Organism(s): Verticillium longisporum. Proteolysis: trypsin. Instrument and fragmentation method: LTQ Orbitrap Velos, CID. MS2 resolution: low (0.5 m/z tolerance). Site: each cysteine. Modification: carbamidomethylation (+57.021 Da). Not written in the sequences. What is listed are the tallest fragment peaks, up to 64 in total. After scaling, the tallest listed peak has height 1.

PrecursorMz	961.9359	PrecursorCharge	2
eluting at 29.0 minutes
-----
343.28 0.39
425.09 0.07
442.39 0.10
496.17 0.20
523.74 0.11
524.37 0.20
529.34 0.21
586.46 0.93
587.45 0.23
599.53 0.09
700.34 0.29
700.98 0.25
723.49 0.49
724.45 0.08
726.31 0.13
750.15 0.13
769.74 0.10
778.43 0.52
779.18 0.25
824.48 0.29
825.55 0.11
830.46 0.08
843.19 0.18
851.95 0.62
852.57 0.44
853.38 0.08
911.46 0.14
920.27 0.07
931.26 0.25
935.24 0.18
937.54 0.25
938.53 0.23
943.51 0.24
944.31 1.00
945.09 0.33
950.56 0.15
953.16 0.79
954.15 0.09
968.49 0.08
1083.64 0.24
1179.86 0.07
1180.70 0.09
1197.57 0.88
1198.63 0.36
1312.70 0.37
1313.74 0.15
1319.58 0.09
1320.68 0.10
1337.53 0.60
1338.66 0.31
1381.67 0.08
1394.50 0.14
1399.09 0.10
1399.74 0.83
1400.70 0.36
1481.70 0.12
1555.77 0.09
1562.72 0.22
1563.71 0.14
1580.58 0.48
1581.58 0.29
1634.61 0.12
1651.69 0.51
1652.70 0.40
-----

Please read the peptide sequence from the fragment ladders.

Precursor neutral mass is 1921.857 Da (m/z 961.9359, charge state 2+).

For the y series, read from the C-terminus and start from water plus a proton (19.018):
y 343.28: +324.26 = a gap that this step does not resolve
y 442.39: +99.11 = V
y 529.34: +86.95 = S
y 586.46: +57.12 = G
y 723.49: +137.03 = H
y 824.48: +100.99 = T
y 911.46: +86.98 = S
y 968.49: +57.03 = G
y 1083.64: +115.15 = D
y 1197.57: +113.93 = N
y 1312.70: +115.13 = D
y 1399.74: +87.04 = S
y 1555.77: +156.03 = tentatively R, or G + V, order unknown
Last y -> MH+ (whole peptide): 367.09 = a gap that this step does not resolve

b ions: N-terminus first, starting mass one proton (1.007):
b 425.09: +424.08 = a gap that this step does not resolve
b 524.37: +99.28 = V
b 726.31: +201.94 = tentatively A + M, or D + S, or T + T, order unknown
b 1337.53: +611.22 = a gap that this step does not resolve
b 1394.50: +56.97 = G
b 1481.70: +87.20 = S
b 1580.58: +98.88 = V
b 1651.69: +71.11 = A
Remainder from the last b ion to MH+ minus water: 253.16 = tentatively P + R, order unknown

Given the precursor mass, the b ion at 425.09 and the y ion at 1555.77 break bonds that are 56.99 apart: G

Reading, N- to C-terminus: <gap 367.09>GVSDNDGSTHGSVA<gap 253.16> (unresolved stretches are given as masses).

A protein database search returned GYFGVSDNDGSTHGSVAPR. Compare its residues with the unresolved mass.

- GYF: calculated 367.153, observed 367.09
- PR: calculated 253.154, observed 253.16
Its calculated mass is 1921.855 Da, and the precursor gives 1921.857.

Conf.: secure, 99%
Fragment ions:
y3 343.28
y4 442.39
y5 529.34
y6 586.46
y7 723.49
y8 824.48
y9 911.46
y10 968.49
y11 1083.64
y12 1197.57
y12++ 599.53
y13 1312.70
y14 1399.74
y14++ 700.34
y15++ 750.15
y16 1555.77
y16++ 778.43
y17++ 851.95
b4 425.09
b5 524.37
b7 726.31
b13 1337.53
b14 1394.50
b15 1481.70
b16 1580.58
b17 1651.69
y10-H2O 950.56
y12-H2O 1179.86
y14-H2O 1381.67
b9-H2O 937.54
b13-H2O 1319.58
b13-NH3 1320.68
b16-H2O 1562.72
b17-NH3 1634.61
a5 496.17
p-H2O++ 953.16
y6 iso1 587.45
y7 iso1 724.45
y8 iso1 825.55
y12 iso1 1198.63
y13 iso1 1313.74
b13 iso1 1338.66
y14 iso1 1400.70
b16 iso1 1581.58
b17 iso1 1652.70